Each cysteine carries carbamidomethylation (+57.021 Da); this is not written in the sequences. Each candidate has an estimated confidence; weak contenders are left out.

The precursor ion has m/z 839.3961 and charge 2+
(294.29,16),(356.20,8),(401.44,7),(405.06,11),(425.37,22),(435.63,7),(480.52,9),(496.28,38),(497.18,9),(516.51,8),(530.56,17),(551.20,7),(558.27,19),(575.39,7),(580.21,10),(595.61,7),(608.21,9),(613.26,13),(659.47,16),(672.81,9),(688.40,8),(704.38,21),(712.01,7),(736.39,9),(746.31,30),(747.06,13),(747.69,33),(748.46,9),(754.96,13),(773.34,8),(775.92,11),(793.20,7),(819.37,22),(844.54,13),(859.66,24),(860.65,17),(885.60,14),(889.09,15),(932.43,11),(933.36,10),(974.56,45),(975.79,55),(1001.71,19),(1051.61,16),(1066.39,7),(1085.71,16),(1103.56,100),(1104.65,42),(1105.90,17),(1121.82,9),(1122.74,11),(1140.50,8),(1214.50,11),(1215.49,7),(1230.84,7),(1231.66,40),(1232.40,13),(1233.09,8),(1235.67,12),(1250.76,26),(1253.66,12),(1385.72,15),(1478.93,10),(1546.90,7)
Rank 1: LGFEQEDLSYAMFK
Estimated probability: 0.99
Chemical formula: C77H112N16O24S; Monoisotopic mass: 1676.7756 Da; Intensity explained: 47%; Cleavages seen: 9 of 13; Protein's organism: Thermaerobacillus caldiproteolyticus; Order not fixed by the main ion series: L1-E4, F13-K14
Interpreted peaks:
- 294.29: y(2)
- 425.37: y(3)
- 496.28: y(4)
- 659.47: y(5)
- 746.31: y(6)
- 859.66: y(7)
- 974.56: y(8)
- 1103.56: y(9)
- 1231.66: y(10)
- 575.39: b(5)
- 704.38: b(6)
- 819.37: b(7)
- 932.43: b(8)
- 1253.66: b(11)
- 1546.90: y(13)-H2O
- 558.27: b(5)-NH3
- 1235.67: b(11)-H2O
- 497.18: y(4) isotope
- 1104.65: y(9) isotope

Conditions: The sample comes from Thermaerobacillus caldiproteolyticus. Experimental condition: strain: 1A02591; material: culture supernatant (secretome); medium: casein medium (0.3% casein, 0.2% yeast extract, artificial seawater, pH 7.5); time: 12 h growth at 55°C; extract: TCA/acetone precipitated proteins, trypsin digest; genome: JAEILW000000000. The digesting enzyme was trypsin. The spectra come from LTQ Orbitrap Elite, and fragmentation was by CID. Fragment tolerance: 0.5 m/z.